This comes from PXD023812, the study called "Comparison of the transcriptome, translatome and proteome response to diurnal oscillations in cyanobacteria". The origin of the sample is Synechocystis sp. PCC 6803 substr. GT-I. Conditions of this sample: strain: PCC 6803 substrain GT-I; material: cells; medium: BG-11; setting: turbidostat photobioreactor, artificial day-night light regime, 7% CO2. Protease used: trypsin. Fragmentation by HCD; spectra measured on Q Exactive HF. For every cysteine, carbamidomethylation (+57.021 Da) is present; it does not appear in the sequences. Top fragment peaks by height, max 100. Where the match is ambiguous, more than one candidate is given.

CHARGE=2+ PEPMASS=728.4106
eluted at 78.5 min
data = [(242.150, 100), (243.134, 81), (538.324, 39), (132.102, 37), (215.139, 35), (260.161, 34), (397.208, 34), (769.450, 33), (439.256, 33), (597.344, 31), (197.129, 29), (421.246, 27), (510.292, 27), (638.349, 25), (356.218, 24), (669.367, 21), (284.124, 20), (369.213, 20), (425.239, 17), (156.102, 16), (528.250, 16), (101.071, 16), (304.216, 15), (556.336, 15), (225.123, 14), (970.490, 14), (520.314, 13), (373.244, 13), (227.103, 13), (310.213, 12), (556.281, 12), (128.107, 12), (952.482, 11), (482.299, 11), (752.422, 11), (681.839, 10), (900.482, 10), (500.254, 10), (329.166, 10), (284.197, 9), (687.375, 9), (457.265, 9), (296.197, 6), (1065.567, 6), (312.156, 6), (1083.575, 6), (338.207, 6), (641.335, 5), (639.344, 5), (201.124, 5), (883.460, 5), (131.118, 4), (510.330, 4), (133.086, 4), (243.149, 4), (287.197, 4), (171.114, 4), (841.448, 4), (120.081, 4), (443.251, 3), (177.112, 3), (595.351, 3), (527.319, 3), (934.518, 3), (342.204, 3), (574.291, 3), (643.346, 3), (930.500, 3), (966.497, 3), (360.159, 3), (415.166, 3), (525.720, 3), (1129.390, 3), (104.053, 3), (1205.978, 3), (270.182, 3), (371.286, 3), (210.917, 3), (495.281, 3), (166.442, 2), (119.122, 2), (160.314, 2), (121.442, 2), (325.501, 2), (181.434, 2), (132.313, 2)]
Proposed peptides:
* ELLTVMPEGILQI [almost certain, 99%]
Chemical formula: C66H114N14O20S | Theoretical neutral mass: 1454.8055 Da | Precursor error: +0.8 ppm | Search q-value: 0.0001 | Source protein: Sll0254 protein (sll0254, P73872) | Protein positions: 638-650 | Species: Synechocystis sp. | Precursor neutral mass: 1454.807 Da
Annotated peaks: 101.071 (imm Q) | 104.053 (imm M) | 132.102 (y1) | 171.114 (internal GI) | 201.124 (internal TV) | 215.139 (a2) | 225.123 (b2-H2O) | 227.103 (internal PE) | 242.150 (y2-H2O) | 243.134 (b2) | 260.161 (y2) | 284.124 (internal PEG) | 284.197 (internal GIL) | 338.207 (b3-H2O) | 356.218 (b3) | 373.244 (y3) | 397.208 (internal PEGI) | 415.166 (internal MPEG) | 439.256 (b4-H2O) | 457.265 (b4) | 510.292 (internal PEGIL) | 538.324 (b5-H2O) | 556.336 (b5) | 638.349 (internal PEGILQ) | 669.367 (b6-H2O) | 687.375 (b6) | 752.422 (y7-NH3) | 769.450 (y7) | 883.460 (y8-NH3) | 900.482 (y8) | 952.482 (b9-H2O) | 970.490 (b9) | 1065.567 (b10-H2O) | 1083.575 (b10)